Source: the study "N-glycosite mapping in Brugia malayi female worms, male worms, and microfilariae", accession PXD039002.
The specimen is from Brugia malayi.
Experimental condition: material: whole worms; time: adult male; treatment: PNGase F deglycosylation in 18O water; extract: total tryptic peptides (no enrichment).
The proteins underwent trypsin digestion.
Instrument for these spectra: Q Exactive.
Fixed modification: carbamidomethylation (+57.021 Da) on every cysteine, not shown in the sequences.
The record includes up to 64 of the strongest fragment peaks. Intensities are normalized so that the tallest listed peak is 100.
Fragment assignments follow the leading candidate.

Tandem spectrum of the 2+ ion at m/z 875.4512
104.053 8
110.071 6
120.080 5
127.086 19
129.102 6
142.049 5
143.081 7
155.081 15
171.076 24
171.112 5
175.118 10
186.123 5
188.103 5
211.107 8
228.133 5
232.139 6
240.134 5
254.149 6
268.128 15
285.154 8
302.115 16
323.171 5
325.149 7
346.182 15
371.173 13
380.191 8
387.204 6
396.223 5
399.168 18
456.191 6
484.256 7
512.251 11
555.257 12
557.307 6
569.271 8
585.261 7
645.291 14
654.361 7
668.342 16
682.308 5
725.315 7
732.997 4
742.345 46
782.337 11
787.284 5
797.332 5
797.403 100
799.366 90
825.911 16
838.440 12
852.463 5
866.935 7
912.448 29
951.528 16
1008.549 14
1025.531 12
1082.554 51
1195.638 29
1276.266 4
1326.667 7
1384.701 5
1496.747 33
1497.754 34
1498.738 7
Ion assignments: {"797.403": "y16++", "799.366": "y8", "1082.554": "y11", "742.345": "y7", "1497.754": "y15 isotope", "1496.747": "y15", "912.448": "y9", "1195.638": "y12", "171.076": "int(P(ox)G)", "127.086": "int(GP-CO)", "399.168": "int(PP(ox)GM)", "825.911": "y17++", "951.528": "b10", "302.115": "int(P(ox)GM)", "668.342": "b7", "268.128": "int(GPP(ox))", "346.182": "y3", "155.081": "int(GP)", "645.291": "y6", "1008.549": "b11", "838.440": "b9", "555.257": "b6", "1025.531": "y10", "782.337": "y8-NH3", "512.251": "int(PP(ox)GMI)", "175.118": "y1", "569.271": "int(PP(ox)GMIG)", "211.107": "int(PP(ox))", "104.053": "imm M", "1326.667": "y13", "866.935": "precursor-NH3++", "725.315": "y7-NH3", "325.149": "int(GPP(ox)G)", "143.081": "int(P(ox)G-CO)", "232.139": "y2", "129.102": "a2", "254.149": "b3", "171.112": "int(IG)"}
Rank 1: VGPP(ox)GMIGLIGPP(ox)GENGR 70%
Neutral mass: 1748.888 Da